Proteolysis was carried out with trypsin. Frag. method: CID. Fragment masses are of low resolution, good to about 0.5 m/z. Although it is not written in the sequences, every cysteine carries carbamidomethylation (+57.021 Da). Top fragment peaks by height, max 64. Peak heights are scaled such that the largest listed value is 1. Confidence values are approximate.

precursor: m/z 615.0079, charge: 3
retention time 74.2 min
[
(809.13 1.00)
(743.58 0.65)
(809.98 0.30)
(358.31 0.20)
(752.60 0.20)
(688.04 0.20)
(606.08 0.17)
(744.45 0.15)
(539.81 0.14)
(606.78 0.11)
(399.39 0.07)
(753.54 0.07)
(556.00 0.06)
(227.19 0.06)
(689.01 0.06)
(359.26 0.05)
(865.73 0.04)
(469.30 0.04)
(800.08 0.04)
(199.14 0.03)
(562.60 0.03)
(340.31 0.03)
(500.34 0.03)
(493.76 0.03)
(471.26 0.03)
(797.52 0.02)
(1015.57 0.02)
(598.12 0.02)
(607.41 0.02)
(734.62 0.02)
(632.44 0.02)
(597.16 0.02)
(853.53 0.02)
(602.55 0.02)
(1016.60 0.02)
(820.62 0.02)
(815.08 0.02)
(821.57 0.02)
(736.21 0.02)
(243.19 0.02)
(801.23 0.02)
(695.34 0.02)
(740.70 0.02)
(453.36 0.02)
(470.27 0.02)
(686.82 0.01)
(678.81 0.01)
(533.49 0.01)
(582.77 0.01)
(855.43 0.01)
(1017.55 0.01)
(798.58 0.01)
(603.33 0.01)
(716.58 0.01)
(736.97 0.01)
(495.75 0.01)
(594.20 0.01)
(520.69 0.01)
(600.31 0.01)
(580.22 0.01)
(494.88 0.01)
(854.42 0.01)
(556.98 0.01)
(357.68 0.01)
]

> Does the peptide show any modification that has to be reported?
None.

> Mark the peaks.
500.34 -> y4+, 797.52 -> y7+ +PSI, 399.39 -> y7++, 556.00 -> y10++ +PTD, 606.08 -> y11++ +T, 688.04 -> y12++ +Y, 752.60 -> y13++ +E, 809.13 -> y14++ +I, 539.81 -> y14+++, 865.73 -> y15++ +I, 227.19 -> b2+ +II, 340.31 -> b3+ +I, 469.30 -> b4+ +E, 632.44 -> b5+ +Y, 743.58 -> y13-H2O++, 800.08 -> y14-H2O++, 199.14 -> a2+, 470.27 -> b4+ isotope, 798.58 -> y7+ isotope

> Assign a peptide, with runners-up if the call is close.
IIIEYTPTDPSIKPQK (90%)

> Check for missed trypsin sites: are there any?
No missed cleavages.

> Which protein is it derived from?
Fatty acid-binding protein, adipocyte (CGI_10009612, K1QCD0), residues 95 to 110; it is shared, with other genes numbering 4.

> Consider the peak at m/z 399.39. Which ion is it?
m/z: 399.39 | Ion: y7++ | Description: the last 7 residues (PSIKPQK), charge 2+